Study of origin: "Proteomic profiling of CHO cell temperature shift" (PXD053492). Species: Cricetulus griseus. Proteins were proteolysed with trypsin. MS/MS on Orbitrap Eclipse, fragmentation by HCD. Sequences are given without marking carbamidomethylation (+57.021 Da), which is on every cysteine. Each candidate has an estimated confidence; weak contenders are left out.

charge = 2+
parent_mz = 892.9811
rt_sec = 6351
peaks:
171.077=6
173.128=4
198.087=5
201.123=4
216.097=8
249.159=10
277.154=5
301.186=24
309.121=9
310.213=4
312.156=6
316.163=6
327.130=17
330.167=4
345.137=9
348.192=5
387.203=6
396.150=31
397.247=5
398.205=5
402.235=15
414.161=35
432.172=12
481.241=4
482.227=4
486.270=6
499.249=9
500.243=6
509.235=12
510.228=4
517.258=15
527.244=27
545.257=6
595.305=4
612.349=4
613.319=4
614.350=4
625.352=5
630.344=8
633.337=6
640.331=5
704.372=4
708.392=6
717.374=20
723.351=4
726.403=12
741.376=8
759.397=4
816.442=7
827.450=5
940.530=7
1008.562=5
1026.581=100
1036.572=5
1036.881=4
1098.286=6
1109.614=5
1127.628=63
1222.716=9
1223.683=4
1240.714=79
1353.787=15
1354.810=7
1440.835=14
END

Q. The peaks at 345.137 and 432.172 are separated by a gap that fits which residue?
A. The distance between the peaks is 87.035, which fits the residue mass of serine (S), 87.032.

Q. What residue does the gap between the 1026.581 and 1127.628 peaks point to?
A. Observed 101.047, residue mass 101.048, matched to threonine (T).

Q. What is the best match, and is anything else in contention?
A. ESQSILTPLVSLDTPGK [99%]

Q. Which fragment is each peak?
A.
301.186,y_3+
402.235,y_4+
517.258,y_5+
630.344,y_6+
717.374,y_7+
816.442,y_8+
1026.581,y_10+
1127.628,y_11+
1240.714,y_12+
1353.787,y_13+
1440.835,y_14+
345.137,b_3+
432.172,b_4+
545.257,b_5+
759.397,b_7+
499.249,y_5-H2O+
613.319,y_6-NH3+
1008.562,y_10-H2O+
1109.614,y_11-H2O+
1222.716,y_12-H2O+
1223.683,y_12-NH3+
612.349,y_12-NH3++
327.130,b_3-H2O+
414.161,b_4-H2O+
527.244,b_5-H2O+
640.331,b_6-H2O+
741.376,b_7-H2O+
173.128,int(SI-CO)
198.087,int(SQ-H2O)
201.123,int(SI)
216.097,int(SQ)
310.213,int(PLV)
312.156,int(LDT-H2O)
330.167,int(LDT)
397.247,int(PLVS)
625.352,int(PLVSLD)

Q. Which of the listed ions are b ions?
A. b3, b4, b5 and b7.

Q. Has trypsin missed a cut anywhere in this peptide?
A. Zero missed sites.